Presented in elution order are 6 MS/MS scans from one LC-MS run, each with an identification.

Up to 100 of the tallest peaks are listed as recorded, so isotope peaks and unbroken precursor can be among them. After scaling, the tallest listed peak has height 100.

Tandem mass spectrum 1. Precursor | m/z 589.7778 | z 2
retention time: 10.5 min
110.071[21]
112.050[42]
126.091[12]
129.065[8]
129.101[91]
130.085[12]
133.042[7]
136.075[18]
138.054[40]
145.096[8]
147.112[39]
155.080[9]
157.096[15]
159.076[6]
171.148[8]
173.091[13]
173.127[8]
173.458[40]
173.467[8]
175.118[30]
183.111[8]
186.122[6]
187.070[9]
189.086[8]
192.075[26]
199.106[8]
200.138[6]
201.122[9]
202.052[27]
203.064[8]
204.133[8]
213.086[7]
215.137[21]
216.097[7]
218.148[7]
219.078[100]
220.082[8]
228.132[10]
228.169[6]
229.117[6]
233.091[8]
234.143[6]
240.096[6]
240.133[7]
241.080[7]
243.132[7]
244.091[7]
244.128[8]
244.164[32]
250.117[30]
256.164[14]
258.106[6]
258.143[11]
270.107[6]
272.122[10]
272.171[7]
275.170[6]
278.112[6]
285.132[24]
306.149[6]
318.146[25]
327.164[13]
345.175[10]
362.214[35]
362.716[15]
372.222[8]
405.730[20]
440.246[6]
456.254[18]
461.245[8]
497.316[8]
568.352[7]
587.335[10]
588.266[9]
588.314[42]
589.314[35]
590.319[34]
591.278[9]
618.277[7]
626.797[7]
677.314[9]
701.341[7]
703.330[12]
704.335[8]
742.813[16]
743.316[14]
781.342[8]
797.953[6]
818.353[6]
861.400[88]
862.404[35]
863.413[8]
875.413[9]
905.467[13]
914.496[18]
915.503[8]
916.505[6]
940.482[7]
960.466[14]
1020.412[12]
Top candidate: AM[+15.9949]VPSGASTGER (prob. 0.90)
Explained intensity: 21%
Order taken from the database: A1-M2, P4-S5, G6-E11
Assigned peaks: b2-CH4SO+ 155.080, y1+ 175.118, b2+ 219.078, b2+ isotope 220.082, b3+ 318.146, y7+ 677.314, y9+ 861.400, y9+ isotope 862.404, y9+ 2nd isotope 863.413, y10+ 960.466

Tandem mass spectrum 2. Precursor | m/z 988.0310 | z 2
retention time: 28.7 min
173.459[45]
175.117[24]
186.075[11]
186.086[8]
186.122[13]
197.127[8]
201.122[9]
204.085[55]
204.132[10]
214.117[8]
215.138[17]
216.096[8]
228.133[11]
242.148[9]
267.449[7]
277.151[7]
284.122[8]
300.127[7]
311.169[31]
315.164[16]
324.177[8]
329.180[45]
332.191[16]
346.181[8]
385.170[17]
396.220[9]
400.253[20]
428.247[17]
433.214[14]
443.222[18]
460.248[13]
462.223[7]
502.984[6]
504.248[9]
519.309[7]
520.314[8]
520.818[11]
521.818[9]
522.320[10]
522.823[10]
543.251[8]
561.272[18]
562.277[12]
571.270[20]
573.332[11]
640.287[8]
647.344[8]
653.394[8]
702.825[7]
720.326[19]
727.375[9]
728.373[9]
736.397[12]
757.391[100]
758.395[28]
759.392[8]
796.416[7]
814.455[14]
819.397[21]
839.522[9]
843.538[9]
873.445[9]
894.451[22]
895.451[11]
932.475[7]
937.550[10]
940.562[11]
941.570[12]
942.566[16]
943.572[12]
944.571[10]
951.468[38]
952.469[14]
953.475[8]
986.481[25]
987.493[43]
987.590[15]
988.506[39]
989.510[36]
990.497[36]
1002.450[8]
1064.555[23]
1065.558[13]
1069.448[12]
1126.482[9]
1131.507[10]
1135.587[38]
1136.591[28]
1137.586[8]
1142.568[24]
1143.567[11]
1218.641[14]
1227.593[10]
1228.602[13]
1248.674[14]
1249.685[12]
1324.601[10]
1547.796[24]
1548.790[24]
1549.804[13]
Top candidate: ITNVNGGAIALGHPVGASGNR (prob. 0.99)
Explained intensity: 46%
Order taken from the database: I1-T2, N5-A8, P14-V15, G19-N20
Assigned peaks: y1+ 175.117, int GGA 186.086, b2-H2O+ 197.127, b2+ 215.138, int GAS 216.096, int VGA 228.133, int GAI 242.148, int NGGA 300.127, b3-H2O+ 311.169, int TNV 315.164, b3+ 329.180, y3+ 346.181, a4+ 400.253, b4+ 428.247, y4+ 433.214, y5+ 504.248, y6+ 561.272, y6+ isotope 562.277, b8+ 727.375, b16++ 736.397, y8+ 757.391, y8+ isotope 758.395, y8+ 2nd isotope 759.392, y9+ 894.451, y9+ isotope 895.451, y10+ 951.468, y10+ isotope 952.469, y10+ 2nd isotope 953.475, y11+ 1064.555, y11+ isotope 1065.558, y12+ 1135.587, y12+ isotope 1136.591, y12+ 2nd isotope 1137.586, b13+ 1218.641, y13+ 1248.674, y13+ isotope 1249.685, y17+ 1547.796, y17+ isotope 1548.790, y17+ 2nd isotope 1549.804

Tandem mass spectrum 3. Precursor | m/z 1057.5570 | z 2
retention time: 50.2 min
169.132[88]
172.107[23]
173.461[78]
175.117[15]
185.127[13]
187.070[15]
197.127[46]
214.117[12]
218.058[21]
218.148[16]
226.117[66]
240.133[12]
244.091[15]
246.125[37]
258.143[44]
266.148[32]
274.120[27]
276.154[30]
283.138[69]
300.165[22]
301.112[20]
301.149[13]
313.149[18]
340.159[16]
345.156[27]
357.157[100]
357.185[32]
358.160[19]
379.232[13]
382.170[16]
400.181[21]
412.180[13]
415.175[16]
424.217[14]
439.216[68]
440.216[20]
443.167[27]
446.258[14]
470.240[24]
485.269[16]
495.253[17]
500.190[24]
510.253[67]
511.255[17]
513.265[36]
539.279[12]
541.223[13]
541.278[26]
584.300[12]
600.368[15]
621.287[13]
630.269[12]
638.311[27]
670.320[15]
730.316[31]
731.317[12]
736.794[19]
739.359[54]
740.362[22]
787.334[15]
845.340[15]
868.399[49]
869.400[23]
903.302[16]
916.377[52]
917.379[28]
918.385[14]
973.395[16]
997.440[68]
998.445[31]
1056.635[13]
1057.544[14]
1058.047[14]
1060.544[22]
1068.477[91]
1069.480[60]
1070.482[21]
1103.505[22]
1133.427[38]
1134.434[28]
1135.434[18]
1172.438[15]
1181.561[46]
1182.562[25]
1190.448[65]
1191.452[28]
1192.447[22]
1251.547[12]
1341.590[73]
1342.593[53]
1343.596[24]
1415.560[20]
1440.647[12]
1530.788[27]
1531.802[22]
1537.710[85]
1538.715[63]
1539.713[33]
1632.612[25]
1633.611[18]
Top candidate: ALGENVGNSLVEEDKIDLAK (prob. 0.90)
Explained intensity: 5%
Order taken from the database: A1-L2, G3-V6, G7-V11, E12-I16, D17-L18, A19-K20
Assigned peaks: b2+ 185.127, y2+ 218.148, y4+ 446.258, b6+ 584.300, p++ 1057.544, p++ isotope 1058.047, y9+ 1060.544, y14+ 1530.788, y14+ isotope 1531.802
Another precursor seems to contribute: APGSSLGC[+57.0215]GEGC[+57.0215]GPQGC[+57.0215]PVC[+57.0215]LAEETQAYEK (3+), giving b3+ 226.117, y2+ 276.154, b4+ 313.149, b5+ 400.181, y3+ 439.216, y4+ 510.253, b6+ 513.265, y5+ 638.311, b8+ 730.316, y6+ 739.359, b9+ 787.334, y7+ 868.399, b10+ 916.377, b11+ 973.395, y8+ 997.440, y9+ 1068.477, b12+ 1133.427, y10+ 1181.561, b13+ 1190.448, y11+ 1341.590, b15+ 1415.560, y12+ 1440.647, y13+ 1537.710, b17+ 1632.612

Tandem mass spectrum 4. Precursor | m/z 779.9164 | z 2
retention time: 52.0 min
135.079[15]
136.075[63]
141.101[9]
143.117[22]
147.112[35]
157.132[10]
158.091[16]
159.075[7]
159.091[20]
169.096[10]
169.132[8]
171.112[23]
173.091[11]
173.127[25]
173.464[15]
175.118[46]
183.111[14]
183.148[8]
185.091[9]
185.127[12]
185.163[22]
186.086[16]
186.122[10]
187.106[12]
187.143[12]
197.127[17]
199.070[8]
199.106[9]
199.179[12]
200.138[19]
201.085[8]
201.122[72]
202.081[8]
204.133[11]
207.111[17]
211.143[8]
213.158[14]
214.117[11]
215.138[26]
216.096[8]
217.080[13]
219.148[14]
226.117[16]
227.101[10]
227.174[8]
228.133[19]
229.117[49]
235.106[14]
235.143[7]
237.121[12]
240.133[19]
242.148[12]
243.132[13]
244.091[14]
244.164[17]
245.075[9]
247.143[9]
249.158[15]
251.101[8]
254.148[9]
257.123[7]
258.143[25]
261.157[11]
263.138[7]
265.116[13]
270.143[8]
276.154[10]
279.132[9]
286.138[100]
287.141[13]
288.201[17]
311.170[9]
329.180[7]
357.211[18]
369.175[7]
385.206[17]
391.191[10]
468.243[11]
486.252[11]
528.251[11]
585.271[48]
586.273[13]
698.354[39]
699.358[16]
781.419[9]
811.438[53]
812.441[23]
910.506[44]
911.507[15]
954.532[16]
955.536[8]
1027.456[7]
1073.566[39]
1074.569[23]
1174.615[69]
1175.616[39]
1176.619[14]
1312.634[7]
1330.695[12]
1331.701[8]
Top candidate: DLGVTYVILGHSER (prob. 0.99)
Explained intensity: 60%
Order taken from the database: D1-L2, S12-E13
Assigned peaks: immonium Y 136.075, int LG-CO 143.117, y1-NH3+ 158.091, int LG 171.112, y1+ 175.118, int VI-CO 185.163, int SE-H2O 199.070, int IL-CO 199.179, a2+ 201.122, int VI 213.158, int SE 217.080, int IL 227.174, b2+ 229.117, int YV-CO 235.143, int TY-CO 237.121, a3+ 258.143, int YV 263.138, int TY 265.116, b3+ 286.138, b3+ isotope 287.141, a4+ 357.211, b4+ 385.206, y3+ 391.191, b5-H2O+ 468.243, b5+ 486.252, y4+ 528.251, y5+ 585.271, y5+ isotope 586.273, y6+ 698.354, y6+ isotope 699.358, y7+ 811.438, y7+ isotope 812.441, y8+ 910.506, y8+ isotope 911.507, y9+ 1073.566, y9+ isotope 1074.569, y10+ 1174.615, y10+ isotope 1175.616, y10+ 2nd isotope 1176.619, y12+ 1330.695, y12+ isotope 1331.701

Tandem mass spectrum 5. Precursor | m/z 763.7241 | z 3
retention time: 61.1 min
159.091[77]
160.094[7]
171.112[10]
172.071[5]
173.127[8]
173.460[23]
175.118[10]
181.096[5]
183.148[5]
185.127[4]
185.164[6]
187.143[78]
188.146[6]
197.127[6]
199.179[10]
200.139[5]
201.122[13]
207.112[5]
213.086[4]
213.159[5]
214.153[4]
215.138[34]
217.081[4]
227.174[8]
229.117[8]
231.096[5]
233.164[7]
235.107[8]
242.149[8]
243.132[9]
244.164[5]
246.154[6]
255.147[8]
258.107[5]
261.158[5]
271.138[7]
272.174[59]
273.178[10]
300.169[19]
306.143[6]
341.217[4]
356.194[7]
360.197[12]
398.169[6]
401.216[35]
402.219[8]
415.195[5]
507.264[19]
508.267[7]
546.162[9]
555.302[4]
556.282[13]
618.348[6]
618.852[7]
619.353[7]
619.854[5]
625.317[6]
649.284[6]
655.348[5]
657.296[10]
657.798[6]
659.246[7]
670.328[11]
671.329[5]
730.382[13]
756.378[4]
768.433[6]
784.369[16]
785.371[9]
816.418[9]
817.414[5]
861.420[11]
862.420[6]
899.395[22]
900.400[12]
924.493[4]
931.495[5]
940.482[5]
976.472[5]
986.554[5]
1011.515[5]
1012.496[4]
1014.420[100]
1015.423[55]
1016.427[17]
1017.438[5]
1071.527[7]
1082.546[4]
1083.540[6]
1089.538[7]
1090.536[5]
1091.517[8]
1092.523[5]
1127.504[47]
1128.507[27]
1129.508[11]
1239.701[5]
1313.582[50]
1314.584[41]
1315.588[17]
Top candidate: IPSAVGYQPTLATEMGQLQER (prob. 0.90)
Explained intensity: 6%
Order taken from the database: I1-Q8, P9-A12, T13-E14, G16-E20
Assigned peaks: y1+ 175.118, a2+ 183.148, y3-NH3+ 415.195, y5-H2O+ 655.348, y6+ 730.382, b8+ 816.418, y7+ 861.420, y7+ isotope 862.420, y9+ 1091.517, y9+ isotope 1092.523
Another precursor seems to contribute: TIWIDDNYFNAR (2+), giving b2+ 215.138, y2+ 246.154, y3+ 360.197, b3+ 401.216, y4+ 507.264, y5+ 670.328, y6+ 784.369, y7+ 899.395, y8+ 1014.420, y9+ 1127.504, y10+ 1313.582

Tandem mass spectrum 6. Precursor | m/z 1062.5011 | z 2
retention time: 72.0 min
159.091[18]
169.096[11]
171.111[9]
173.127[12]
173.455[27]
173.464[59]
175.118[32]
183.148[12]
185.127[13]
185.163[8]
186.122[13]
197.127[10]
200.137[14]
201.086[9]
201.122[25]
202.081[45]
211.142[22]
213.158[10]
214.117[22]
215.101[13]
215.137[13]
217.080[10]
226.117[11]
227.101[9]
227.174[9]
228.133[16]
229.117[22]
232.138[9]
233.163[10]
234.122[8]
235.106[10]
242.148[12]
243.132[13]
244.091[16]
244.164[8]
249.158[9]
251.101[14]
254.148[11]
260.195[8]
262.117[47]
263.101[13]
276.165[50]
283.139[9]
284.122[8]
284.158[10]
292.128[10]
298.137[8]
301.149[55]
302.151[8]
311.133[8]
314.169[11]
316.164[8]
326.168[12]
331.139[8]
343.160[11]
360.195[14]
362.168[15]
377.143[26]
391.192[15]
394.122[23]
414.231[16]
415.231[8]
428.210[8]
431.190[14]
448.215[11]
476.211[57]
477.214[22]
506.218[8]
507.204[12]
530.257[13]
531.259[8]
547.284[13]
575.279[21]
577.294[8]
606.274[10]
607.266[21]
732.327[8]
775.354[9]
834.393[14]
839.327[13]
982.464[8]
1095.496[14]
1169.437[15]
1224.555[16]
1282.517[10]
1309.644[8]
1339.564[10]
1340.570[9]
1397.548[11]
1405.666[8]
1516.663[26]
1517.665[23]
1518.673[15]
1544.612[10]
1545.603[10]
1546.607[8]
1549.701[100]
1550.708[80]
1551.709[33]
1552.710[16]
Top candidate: VDFNVPLDENFNITDDTR (prob. 0.99)
Explained intensity: 35%
Order taken from the database: V1-D2, P6-L7, D8-E9, N10-F11, N12-I13
Assigned peaks: y1+ 175.118, b2+ 215.101, y2+ 276.165, int PLD 326.168, b3+ 362.168, int DFN 377.143, y3+ 391.192, a4+ 448.215, b4+ 476.211, b4+ isotope 477.214, y4+ 506.218, a5+ 547.284, b5+ 575.279, y5+ 607.266, y13++ 775.354, y7+ 834.393, y9+ 1095.496, y11+ 1339.564, y11+ isotope 1340.570, y13+ 1549.701, y13+ isotope 1550.708, y13+ 2nd isotope 1551.709, y13+ 3rd isotope 1552.710

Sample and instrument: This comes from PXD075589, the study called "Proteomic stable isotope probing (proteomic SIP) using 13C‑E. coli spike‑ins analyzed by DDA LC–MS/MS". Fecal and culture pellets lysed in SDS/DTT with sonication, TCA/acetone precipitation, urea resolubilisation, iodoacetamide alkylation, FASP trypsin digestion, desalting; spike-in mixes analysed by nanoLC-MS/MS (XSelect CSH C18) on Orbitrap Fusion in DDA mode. Experimental condition: organism: mouse gut microbiome with Escherichia coli spike-in; material: feces peptides spiked with E. coli peptides; treatment: 13C-labeled E. coli peptide spike-in; dose: 50 atom% 13C. Proteins were subjected to digestion with trypsin. Fragmentation was carried out by HCD, with Orbitrap Fusion as the instrument.